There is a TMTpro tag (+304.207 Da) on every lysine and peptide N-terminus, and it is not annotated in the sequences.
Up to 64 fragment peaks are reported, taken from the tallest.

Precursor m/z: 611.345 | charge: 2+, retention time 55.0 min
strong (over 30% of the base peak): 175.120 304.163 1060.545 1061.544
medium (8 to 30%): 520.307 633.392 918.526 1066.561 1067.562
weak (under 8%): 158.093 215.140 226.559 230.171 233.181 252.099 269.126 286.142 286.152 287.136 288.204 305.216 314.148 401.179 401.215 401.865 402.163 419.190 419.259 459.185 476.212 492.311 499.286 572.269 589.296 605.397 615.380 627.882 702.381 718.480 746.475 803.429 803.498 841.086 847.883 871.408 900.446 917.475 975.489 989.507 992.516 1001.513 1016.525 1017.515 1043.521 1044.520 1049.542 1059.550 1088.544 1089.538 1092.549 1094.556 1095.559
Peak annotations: 304.163 [y2] | 175.120 [y1] | 918.526 [b6] | 633.392 [b3] | 520.307 [b2] | 746.475 [b4] | 419.259 [b1] | 287.136 [y2-NH3] | 286.152 [y2-H2O] | 158.093 [y1-NH3] | 605.397 [a3] | 803.429 [y7] | 305.216 [tag ion] | 702.381 [y6] | 476.212 [y4] | 803.498 [b5] | 615.380 [b3-H2O] | 589.296 [y5] | 402.163 [y3-NH3] | 401.179 [y3-H2O] | 572.269 [y5-NH3] | 459.185 [y4-NH3] | 718.480 [a4] | 492.311 [a2] | 286.142 [internal-LGD] | 419.190 [y3] | 215.140 [internal-TL]
Peptide: NTLLGDER, 99%
Molecular formula: C45[13C]7H89N13[15N]2O18
Backbone bonds with an ion: 7 of 7
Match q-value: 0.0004
Organism: Mus musculus
Observed mass: 1220.675 Da

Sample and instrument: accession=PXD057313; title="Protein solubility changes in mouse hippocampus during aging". The sample was taken from Mus musculus. Sample conditions: run type: fraction series; material: hippocampus; fraction: 34. The peptides come from proteins digested with trypsin. Spectra were recorded on Orbitrap Exploris 480 using HCD fragmentation.